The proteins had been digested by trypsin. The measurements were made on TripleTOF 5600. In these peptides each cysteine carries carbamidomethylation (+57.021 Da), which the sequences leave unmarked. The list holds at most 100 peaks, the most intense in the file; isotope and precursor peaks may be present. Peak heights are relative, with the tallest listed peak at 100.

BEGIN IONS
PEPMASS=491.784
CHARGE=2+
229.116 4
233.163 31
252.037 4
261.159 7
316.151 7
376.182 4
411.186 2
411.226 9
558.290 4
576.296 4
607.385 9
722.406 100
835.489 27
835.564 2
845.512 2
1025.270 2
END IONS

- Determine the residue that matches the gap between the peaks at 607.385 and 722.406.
  The observed gap, 115.021, agrees with the residue mass of aspartate (D), 115.027.

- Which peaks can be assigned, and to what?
  internal-LD at 229.12 | a2 at 233.16 | b2 at 261.16 | internal-DLS at 316.15 | b3 at 376.18 | b5-18 at 558.29 | b5 at 576.30 | y5 at 607.39 | y6 at 722.41 | y7 at 835.49

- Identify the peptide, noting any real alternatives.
  1. FLDLSLFK, 99%